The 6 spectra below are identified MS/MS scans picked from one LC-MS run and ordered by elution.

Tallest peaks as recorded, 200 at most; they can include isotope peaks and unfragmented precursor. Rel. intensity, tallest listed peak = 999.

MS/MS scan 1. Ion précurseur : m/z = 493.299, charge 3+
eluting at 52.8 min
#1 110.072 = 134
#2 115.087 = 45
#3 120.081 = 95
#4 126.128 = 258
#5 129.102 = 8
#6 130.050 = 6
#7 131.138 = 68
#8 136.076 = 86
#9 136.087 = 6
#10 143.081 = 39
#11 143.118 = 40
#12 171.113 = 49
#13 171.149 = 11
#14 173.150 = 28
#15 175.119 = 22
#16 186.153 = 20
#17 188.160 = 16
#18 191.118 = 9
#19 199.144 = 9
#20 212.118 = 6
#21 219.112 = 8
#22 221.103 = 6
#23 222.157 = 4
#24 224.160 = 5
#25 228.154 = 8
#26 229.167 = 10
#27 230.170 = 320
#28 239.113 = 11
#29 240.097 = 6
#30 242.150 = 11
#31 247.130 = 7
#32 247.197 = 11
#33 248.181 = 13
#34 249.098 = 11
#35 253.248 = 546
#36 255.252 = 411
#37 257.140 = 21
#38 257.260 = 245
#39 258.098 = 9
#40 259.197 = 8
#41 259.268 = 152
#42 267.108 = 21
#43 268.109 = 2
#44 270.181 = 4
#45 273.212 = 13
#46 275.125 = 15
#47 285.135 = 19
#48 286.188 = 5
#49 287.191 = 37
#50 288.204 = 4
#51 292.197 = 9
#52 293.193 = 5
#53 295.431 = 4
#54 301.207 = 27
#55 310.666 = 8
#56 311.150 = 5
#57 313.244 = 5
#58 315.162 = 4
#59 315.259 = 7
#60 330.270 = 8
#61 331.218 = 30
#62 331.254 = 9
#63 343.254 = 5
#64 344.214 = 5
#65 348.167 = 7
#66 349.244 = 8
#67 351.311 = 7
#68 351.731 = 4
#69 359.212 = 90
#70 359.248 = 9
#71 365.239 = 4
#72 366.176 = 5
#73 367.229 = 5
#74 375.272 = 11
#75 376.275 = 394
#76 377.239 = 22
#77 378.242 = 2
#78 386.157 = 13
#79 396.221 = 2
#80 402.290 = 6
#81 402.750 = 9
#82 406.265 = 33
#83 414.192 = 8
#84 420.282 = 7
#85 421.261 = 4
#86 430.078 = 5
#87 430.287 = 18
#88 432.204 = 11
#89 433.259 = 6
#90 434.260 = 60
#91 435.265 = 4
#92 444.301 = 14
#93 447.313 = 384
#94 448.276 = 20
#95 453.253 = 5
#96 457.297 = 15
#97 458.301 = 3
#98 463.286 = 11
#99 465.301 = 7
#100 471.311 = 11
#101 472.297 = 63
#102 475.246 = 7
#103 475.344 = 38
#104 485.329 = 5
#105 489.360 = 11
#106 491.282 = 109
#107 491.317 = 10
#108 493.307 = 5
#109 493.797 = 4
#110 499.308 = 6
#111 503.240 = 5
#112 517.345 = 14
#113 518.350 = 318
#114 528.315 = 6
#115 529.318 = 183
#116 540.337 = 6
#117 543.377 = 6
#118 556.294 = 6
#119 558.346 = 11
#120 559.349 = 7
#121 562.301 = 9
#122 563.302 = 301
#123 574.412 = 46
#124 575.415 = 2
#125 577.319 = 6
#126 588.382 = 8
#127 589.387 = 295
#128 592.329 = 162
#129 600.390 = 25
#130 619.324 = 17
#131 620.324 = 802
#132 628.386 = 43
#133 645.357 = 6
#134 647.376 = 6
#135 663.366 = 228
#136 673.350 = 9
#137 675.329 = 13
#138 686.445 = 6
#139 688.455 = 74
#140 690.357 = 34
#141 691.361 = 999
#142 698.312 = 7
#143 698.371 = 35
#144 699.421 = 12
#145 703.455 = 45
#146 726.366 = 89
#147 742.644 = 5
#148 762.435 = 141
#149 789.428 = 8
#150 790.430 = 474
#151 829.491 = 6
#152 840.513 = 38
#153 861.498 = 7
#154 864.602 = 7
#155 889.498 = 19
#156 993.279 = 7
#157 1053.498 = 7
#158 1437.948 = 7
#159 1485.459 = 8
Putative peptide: [+229.1629]-GFGEAVVAAAK[+229.1629] (high)
Ion assignments: 376.275 y1, 447.313 y2, 224.160 y2^2+, 518.350 y3, 589.387 y4, 688.455 y5, 287.191 b1, 434.260 b2, 491.282 b3, 620.324 b4, 691.361 b5, 790.430 b6, 889.498 b7, 359.248 y1-NH3, 430.287 y2-NH3, 673.350 b5-H2O, 259.197 a1, 406.265 a2, 463.286 a3, 592.329 a4, 663.366 a5, 762.435 a6, 861.498 a7, 115.087 int AA-CO, 143.081 int AA, 143.118 int AV-CO, 171.113 int AV, 171.149 int VV-CO, 199.144 int VV, 242.150 int VAA, 270.181 int AVV, 120.081 imm(F), 230.170 intact tag, 126.128 reporter, 131.138 reporter, 435.265 b2 isotope

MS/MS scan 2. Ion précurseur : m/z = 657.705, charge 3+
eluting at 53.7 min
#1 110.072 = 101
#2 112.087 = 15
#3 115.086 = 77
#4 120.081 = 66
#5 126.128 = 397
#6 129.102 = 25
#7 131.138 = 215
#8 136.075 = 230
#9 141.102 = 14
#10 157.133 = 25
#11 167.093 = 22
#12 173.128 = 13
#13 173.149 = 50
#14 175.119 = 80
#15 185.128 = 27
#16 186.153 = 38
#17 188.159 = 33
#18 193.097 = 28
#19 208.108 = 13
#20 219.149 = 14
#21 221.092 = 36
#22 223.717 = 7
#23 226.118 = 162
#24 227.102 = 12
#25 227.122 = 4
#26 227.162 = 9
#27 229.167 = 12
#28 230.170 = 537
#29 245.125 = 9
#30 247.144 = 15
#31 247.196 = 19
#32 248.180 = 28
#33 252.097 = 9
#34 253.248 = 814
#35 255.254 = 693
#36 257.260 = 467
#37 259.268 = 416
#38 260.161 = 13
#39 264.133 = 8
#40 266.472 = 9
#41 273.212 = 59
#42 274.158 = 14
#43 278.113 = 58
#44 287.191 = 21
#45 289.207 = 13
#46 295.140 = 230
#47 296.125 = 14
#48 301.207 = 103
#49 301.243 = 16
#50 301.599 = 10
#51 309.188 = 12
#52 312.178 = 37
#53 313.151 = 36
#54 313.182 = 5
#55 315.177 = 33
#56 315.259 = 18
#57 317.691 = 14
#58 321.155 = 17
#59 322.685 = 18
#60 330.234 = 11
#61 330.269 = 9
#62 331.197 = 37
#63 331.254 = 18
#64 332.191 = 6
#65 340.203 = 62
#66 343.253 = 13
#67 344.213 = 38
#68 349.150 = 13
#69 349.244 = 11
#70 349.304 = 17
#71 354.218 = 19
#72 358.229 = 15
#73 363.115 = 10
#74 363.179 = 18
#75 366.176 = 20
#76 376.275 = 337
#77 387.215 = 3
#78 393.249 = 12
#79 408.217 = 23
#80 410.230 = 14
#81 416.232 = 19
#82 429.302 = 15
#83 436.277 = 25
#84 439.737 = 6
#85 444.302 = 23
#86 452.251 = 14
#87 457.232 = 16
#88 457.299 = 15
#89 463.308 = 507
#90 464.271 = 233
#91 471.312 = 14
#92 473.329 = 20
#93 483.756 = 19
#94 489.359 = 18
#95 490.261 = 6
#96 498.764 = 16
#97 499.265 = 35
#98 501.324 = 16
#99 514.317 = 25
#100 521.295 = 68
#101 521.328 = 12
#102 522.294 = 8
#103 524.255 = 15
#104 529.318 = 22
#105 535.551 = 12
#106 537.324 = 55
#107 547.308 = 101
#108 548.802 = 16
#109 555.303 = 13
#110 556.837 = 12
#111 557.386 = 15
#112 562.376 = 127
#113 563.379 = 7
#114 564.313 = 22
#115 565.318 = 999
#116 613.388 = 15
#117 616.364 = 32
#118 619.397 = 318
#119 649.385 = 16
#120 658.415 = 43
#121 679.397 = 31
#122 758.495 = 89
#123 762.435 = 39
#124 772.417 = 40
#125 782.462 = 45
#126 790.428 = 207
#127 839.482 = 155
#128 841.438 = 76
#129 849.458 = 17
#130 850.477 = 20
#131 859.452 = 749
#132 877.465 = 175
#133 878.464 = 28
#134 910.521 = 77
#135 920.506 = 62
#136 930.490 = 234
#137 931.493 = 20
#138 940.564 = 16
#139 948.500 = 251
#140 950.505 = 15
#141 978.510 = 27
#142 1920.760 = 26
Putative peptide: [+229.1629]-AYTPQSAIAGYGVSK[+229.1629] (high)
Ion assignments: 376.275 y1, 463.308 y2, 562.376 y3, 619.397 y4, 782.462 y5, 839.482 y6, 910.521 y7, 301.207 b1, 464.271 b2, 565.318 b3, 790.428 b5, 877.465 b6, 948.500 b7, 547.308 b3-H2O, 772.417 b5-H2O, 859.452 b6-H2O, 930.490 b7-H2O, 273.212 a1, 436.277 a2, 537.324 a3, 762.435 a5, 920.506 a7, 157.133 int AI-CO, 185.128 int AI, 193.097 int GY-CO, 221.092 int GY, 226.118 int PQ, 278.113 int GYG, 295.140 int PQS-H2O, 313.151 int PQS, 349.150 int AGYG, 136.075 imm(Y), 230.170 intact tag, 126.128 reporter, 131.138 reporter, 227.122 int PQ isotope, 563.379 y3 isotope, 878.464 b6 isotope, 931.493 b7-H2O isotope

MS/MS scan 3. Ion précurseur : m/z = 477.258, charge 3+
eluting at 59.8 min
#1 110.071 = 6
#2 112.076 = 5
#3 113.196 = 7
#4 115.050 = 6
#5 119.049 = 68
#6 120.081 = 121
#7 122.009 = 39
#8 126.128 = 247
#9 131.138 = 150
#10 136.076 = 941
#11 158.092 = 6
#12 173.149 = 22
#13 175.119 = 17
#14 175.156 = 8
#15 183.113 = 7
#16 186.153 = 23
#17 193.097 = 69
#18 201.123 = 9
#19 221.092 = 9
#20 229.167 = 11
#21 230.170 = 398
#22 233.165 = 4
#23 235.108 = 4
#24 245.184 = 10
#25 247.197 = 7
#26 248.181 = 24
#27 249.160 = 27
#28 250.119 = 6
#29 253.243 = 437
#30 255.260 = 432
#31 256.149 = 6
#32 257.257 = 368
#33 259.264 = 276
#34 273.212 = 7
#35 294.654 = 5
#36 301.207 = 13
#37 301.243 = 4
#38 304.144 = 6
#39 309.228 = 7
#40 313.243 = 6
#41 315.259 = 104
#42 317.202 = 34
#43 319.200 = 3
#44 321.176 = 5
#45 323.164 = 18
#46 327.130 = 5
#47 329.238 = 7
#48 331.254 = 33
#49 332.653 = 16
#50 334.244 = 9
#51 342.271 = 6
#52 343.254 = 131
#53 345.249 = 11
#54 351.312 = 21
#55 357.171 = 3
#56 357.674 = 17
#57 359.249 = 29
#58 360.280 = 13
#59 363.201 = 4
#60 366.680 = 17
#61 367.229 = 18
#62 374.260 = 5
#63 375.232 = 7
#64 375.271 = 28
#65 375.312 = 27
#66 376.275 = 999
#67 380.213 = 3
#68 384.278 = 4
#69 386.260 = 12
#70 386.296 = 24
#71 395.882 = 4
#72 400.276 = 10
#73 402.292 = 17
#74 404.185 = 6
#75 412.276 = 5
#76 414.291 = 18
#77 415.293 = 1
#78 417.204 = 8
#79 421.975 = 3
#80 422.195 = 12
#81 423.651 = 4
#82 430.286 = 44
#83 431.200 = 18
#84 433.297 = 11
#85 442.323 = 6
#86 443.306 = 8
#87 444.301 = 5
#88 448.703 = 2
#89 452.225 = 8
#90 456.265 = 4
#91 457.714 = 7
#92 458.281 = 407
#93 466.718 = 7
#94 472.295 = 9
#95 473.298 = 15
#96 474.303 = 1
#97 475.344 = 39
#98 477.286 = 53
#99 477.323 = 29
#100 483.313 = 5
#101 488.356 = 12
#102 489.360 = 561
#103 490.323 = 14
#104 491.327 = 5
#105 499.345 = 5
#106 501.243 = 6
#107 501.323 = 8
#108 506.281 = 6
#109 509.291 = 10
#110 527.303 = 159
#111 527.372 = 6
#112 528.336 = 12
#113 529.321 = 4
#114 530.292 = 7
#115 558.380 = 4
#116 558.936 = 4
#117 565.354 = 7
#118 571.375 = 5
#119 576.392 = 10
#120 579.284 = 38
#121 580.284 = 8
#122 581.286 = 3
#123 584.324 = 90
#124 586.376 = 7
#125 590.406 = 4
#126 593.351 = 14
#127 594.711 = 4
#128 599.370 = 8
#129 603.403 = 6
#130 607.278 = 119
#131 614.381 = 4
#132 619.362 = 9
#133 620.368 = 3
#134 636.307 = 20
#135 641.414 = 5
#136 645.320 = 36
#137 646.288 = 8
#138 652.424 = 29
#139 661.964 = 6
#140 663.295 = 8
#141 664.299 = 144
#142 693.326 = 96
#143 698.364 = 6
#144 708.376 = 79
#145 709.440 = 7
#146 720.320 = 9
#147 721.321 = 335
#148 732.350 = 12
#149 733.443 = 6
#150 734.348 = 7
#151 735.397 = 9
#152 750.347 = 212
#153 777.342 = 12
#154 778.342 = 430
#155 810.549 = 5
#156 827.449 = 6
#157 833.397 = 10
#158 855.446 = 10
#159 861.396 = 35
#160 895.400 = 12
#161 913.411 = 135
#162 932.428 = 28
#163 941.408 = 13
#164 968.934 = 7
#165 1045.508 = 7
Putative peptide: [+229.1629]-LDC[+45.9877]GGGYLK[+229.1629] (fairly high)
Ion assignments: 376.275 y1, 489.360 y2, 245.184 y2^2+, 652.424 y3, 709.440 y4, 343.254 b1, 458.281 b2, 607.278 b3, 664.299 b4, 721.321 b5, 778.342 b6, 941.408 b7, 359.249 y1-NH3, 646.288 b4-H2O, 315.259 a1, 430.286 a2, 579.284 a3, 636.307 a4, 693.326 a5, 750.347 a6, 913.411 a7, 115.050 int GG, 193.097 int GY-CO, 221.092 int GY, 136.076 imm(Y), 230.170 intact tag, 126.128 reporter, 131.138 reporter, 580.284 a3 isotope, 581.286 a3 2nd isotope

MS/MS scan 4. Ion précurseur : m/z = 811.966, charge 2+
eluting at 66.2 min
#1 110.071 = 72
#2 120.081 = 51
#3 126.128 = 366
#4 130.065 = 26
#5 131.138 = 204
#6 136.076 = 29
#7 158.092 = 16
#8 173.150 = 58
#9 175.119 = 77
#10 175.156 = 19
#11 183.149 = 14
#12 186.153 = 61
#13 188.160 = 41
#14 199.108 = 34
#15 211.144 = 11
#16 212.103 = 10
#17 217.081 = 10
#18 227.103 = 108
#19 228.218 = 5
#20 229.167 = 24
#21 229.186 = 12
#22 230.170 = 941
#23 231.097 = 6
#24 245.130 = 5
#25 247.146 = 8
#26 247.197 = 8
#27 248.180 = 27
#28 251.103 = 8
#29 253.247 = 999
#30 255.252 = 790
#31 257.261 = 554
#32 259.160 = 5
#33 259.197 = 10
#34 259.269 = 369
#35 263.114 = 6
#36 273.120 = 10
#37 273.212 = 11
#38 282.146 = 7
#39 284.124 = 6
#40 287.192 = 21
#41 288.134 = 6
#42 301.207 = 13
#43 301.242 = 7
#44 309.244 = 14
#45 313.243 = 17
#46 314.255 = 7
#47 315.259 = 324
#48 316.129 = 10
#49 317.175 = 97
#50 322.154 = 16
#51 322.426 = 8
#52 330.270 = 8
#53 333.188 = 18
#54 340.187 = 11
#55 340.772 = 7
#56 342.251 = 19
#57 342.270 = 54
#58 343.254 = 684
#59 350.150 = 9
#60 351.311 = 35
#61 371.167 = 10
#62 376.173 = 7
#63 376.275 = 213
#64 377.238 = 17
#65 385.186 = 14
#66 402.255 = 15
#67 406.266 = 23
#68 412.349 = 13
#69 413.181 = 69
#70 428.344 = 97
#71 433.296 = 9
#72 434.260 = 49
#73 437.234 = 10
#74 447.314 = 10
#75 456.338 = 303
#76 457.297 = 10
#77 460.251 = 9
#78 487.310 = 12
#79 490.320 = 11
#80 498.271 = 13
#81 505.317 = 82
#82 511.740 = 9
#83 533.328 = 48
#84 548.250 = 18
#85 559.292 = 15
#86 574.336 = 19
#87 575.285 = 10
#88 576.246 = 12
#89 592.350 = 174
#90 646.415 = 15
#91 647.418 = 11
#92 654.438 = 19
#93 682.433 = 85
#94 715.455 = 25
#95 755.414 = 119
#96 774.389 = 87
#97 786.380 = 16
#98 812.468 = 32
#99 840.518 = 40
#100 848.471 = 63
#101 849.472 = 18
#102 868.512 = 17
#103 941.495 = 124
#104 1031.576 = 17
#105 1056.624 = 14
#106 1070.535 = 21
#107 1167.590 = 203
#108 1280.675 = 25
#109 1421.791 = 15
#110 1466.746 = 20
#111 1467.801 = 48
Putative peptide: [+229.1629]-LLPEWYSEK[+229.1629] (high)
Ion assignments: 376.275 y1, 505.317 y2, 592.350 y3, 755.414 y4, 941.495 y5, 1070.535 y6, 1167.590 y7, 1280.675 y8, 343.254 b1, 456.338 b2, 682.433 b4, 868.512 b5, 1031.576 b6, 487.310 y2-H2O, 574.336 y3-H2O, 315.259 a1, 428.344 a2, 654.438 a4, 840.518 a5, 340.187 int LPE, 413.181 int PEW, 576.246 int PEWY, 136.076 imm(Y), 230.170 intact tag, 126.128 reporter, 131.138 reporter
Further peaks fit a co-eluting peptide: [+229.1629]-GFVISDWQGIDR, 2+, precursor 811.43. Ions: 175.119 y1, 434.260 b2, 460.251 y4, 533.328 b3, 646.415 b4, 774.389 y6, 848.471 b6

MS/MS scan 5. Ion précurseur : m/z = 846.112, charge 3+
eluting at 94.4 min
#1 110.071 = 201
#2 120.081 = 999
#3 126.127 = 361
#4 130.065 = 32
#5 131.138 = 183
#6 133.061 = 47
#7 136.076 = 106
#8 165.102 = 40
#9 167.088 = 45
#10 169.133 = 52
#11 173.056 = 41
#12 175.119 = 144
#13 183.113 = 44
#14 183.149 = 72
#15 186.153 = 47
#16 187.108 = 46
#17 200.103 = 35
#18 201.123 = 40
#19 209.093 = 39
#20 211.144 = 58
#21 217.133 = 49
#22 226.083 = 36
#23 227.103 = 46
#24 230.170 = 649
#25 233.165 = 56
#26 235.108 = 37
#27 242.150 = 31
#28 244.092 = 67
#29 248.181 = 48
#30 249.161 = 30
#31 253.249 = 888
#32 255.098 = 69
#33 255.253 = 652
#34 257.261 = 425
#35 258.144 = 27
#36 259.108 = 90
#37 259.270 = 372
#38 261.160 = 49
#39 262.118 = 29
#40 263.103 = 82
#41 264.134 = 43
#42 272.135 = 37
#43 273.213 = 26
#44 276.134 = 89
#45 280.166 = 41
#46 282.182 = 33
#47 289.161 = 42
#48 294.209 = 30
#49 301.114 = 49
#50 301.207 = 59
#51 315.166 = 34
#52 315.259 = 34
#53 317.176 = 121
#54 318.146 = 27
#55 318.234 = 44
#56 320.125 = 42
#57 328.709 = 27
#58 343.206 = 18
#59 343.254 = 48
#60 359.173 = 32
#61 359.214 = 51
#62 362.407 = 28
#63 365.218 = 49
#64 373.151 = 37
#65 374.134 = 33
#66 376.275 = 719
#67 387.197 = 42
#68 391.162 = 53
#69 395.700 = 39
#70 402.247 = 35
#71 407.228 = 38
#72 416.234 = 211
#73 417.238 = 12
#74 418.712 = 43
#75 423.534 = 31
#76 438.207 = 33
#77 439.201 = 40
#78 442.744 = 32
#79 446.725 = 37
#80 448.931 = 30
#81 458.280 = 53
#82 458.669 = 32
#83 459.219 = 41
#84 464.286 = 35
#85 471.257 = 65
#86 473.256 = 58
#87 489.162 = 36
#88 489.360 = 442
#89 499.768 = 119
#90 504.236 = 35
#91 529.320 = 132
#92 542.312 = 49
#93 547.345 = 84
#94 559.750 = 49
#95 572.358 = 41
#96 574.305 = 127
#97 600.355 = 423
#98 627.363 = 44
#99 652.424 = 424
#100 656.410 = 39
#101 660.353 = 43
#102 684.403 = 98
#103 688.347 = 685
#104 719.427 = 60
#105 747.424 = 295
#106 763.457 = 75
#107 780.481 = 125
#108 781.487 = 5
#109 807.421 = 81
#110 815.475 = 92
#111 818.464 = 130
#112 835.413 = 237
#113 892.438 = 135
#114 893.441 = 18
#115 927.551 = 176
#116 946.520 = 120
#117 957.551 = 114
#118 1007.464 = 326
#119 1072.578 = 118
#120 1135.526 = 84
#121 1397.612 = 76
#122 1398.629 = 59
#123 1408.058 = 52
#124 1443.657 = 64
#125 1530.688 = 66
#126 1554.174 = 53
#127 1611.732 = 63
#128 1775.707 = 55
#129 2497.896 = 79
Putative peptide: [+229.1629]-ADGTNFGDQFDVLFQYIK[+229.1629] (high)
Ion assignments: 376.275 y1, 489.360 y2, 652.424 y3, 780.481 y4, 927.551 y5, 301.207 b1, 416.234 b2, 473.256 b3, 574.305 b4, 688.347 b5, 835.413 b6, 892.438 b7, 1007.464 b8, 1135.526 b9, 1397.612 b11, 763.457 y4-NH3, 273.213 a1, 660.353 a5, 807.421 a6, 301.114 int GDQ, 320.125 int FGD, 391.162 int DQF, 439.201 int FQY, 120.081 imm(F), 136.076 imm(Y), 230.170 intact tag, 126.127 reporter, 131.138 reporter, 417.238 b2 isotope, 781.487 y4 isotope, 893.441 b7 isotope
Further peaks fit a co-eluting peptide: [+229.1629]-EVAAFAQFGSDLDAATQALLNR, 3+, precursor 846.45. Ions: 175.119 y1, 289.161 y2, 402.247 y3, 458.280 b2, 529.320 b3, 600.355 b4, 747.424 b5, 815.475 y7, 818.464 b6, 946.520 b7, 957.551 y9, 1072.578 y10

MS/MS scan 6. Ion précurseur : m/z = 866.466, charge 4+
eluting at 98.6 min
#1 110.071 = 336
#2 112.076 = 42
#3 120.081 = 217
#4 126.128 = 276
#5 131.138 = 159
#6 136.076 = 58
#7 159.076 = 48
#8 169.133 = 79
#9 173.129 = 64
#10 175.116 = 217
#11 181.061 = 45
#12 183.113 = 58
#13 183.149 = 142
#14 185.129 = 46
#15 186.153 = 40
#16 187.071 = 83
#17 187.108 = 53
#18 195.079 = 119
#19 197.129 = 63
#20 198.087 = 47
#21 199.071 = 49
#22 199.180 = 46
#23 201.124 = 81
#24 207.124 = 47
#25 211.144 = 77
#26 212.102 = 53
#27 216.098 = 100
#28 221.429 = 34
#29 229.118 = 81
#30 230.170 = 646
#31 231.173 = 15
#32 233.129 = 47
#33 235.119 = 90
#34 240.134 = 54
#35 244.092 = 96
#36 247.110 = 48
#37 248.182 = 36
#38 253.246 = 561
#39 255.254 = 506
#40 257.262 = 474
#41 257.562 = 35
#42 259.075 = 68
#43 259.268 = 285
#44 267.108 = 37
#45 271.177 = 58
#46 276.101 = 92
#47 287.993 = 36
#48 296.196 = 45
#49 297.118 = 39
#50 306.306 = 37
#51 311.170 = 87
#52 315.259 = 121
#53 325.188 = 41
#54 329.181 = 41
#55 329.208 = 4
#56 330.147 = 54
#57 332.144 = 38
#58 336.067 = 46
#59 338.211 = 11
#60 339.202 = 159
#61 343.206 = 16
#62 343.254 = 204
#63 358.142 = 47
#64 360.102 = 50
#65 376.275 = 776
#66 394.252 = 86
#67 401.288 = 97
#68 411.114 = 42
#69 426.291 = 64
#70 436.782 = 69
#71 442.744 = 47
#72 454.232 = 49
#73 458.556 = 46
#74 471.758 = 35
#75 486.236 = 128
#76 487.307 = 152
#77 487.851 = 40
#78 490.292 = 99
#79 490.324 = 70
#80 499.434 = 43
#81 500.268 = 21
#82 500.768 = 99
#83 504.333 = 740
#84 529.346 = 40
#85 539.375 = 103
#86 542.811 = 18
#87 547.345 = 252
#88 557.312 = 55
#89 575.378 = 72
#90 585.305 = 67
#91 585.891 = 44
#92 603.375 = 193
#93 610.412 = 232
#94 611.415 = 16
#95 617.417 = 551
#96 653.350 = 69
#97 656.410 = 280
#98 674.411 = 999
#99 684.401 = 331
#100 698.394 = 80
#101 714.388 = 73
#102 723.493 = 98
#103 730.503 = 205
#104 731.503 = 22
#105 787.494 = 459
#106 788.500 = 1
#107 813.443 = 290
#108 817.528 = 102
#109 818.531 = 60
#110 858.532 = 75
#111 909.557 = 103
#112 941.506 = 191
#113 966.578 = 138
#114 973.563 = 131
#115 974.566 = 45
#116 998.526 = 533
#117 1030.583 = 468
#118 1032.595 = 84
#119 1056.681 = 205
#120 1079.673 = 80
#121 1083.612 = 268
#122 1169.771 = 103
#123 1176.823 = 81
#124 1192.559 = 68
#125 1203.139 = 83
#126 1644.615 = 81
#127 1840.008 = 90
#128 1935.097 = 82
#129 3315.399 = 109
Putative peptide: [+229.1629]-IM[+15.9949]LAIADGLGSSPIQM[+15.9949]VLEDDSQSLLQK[+229.1629] (fairly high)
Ion assignments: 376.275 y1, 504.333 y2, 617.417 y3, 730.503 y4, 817.528 y5, 343.254 b1, 490.292 b2, 603.375 b3, 674.411 b4, 787.494 b5, 858.532 b6, 973.563 b7, 1030.583 b8, 487.307 y2-NH3, 426.291 b2-CH4SO, 539.375 b3-CH4SO, 610.412 b4-CH4SO, 723.493 b5-CH4SO, 909.557 b7-CH4SO, 966.578 b8-CH4SO, 1079.673 b9-CH4SO, 315.259 a1, 575.378 a3, 244.092 int ADG, 311.170 int QSL-H2O, 329.181 int QSL, 339.202 int PIQ, 360.102 int EDD, 486.236 int PIQM[+15.9949], 585.305 int PIQM[+15.9949]V, 698.394 int PIQM[+15.9949]VL, 230.170 intact tag, 126.128 reporter, 131.138 reporter, 231.173 intact tag isotope, 611.415 b4-CH4SO isotope, 731.503 y4 isotope, 788.500 b5 isotope, 818.531 y5 isotope, 974.566 b7 isotope

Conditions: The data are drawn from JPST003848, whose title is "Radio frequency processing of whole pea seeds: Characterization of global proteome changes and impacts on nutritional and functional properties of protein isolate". Sample origin: Lathyrus oleraceus subsp. oleraceus. Recorded for this sample: material: seed protein isolate. Peptides were produced with trypsin as the protease. Instrument used: Q Exactive.